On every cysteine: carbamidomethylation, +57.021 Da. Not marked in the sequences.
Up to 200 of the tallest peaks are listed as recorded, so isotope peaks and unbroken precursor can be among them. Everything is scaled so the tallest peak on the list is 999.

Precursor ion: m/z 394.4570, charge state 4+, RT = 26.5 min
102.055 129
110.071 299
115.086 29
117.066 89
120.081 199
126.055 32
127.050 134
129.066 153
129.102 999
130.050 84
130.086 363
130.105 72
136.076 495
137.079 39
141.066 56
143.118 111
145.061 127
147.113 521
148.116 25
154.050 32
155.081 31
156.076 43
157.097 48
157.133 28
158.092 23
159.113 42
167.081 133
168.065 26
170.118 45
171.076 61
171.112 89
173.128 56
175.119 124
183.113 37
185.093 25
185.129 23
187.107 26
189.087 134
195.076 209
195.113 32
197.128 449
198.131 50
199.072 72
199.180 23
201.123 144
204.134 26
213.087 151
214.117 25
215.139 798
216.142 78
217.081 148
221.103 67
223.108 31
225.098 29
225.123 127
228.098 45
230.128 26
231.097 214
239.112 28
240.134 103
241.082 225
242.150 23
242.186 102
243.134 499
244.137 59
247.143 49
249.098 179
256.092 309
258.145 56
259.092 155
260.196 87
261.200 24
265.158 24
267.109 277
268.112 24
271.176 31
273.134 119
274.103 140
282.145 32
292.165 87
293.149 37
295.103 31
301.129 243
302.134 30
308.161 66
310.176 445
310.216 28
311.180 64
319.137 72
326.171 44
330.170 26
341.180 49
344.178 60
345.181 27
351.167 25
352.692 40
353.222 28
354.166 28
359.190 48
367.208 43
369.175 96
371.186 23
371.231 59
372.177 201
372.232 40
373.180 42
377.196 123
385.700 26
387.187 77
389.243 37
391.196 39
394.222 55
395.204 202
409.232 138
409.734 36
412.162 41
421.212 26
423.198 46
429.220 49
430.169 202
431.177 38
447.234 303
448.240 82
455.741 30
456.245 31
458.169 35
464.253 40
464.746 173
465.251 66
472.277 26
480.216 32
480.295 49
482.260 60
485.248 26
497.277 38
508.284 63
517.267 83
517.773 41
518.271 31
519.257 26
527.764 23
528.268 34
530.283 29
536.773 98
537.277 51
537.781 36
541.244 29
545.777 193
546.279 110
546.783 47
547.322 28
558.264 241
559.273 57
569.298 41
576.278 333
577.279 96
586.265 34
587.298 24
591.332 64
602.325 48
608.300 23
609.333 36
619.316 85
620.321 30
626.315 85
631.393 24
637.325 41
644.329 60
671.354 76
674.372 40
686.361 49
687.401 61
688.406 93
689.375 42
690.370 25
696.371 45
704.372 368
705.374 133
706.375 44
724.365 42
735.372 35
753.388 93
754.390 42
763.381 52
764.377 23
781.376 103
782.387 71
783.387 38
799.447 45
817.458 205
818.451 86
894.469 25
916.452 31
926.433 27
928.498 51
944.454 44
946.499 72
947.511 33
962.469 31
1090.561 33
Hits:
- IEELGSELKEHYK, secure, 99%
Molecular formula: C70H111N17O24 | Mass error: +0.1 ppm | Intensity explained: 67% | Bond coverage: 11 of 12 | Order not fixed by the main ion series: I1-E2
Fragment matches:
147.113  y1
310.176  y2
447.234  y3
576.278  y4
704.372  y5
352.692  y5 2+
817.458  y6
409.232  y6 2+
946.499  y7
517.267  y8 2+
1090.561  y9
545.777  y9 2+
602.325  y10 2+
243.134  b2
372.177  b3
129.102  y1-H2O
130.086  y1-NH3
292.165  y2-H2O
293.149  y2-NH3
558.264  y4-H2O
686.361  y5-H2O
799.447  y6-H2O
464.746  y7-H2O 2+
536.773  y9-H2O 2+
225.123  b2-H2O
354.166  b3-H2O
215.139  a2
344.178  a3
117.066  GS-CO internal
127.050  GS-H2O internal
143.118  LG-CO internal
145.061  GS internal
171.112  LG internal
189.087  SE-CO internal
199.072  SE-H2O internal
217.081  SE internal
231.097  EE-CO internal
239.112  EH-CO internal
240.134  KE-H2O internal
241.082  EE-H2O internal
242.186  LK internal
249.098  EH-H2O internal
256.092  GSE-H2O internal
258.145  KE internal
259.092  EE internal
267.109  EH internal
273.134  HY-CO internal
274.103  GSE internal
301.129  HY internal
371.231  ELK internal
377.196  KEH-H2O internal
387.187  ELGS internal
395.204  KEH internal
412.162  EHY-H2O internal
430.169  EHY internal
508.284  LKEH internal
102.055  imm E
110.071  imm H
136.076  imm Y
130.105  y1-H2O isotope
137.079  imm Y isotope
148.116  y1 isotope
216.142  a2 isotope
244.137  b2 isotope
268.112  EH internal isotope
302.134  HY internal isotope
311.180  y2 isotope
345.181  a3 isotope
373.180  b3 isotope
409.734  y6 2+ isotope
431.177  EHY internal isotope
448.240  y3 isotope
465.251  y7-H2O 2+ isotope
517.773  y8 2+ isotope
518.271  y8 2+ 2nd isotope
537.277  y9-H2O 2+ isotope
537.781  y9-H2O 2+ 2nd isotope
546.279  y9 2+ isotope
546.783  y9 2+ 2nd isotope
559.273  y4-H2O isotope
577.279  y4 isotope
705.374  y5 isotope
706.375  y5 2nd isotope

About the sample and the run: The sample: run type: standard. The fragments were produced by HCD. No biological sample was used; the peptides were synthesised.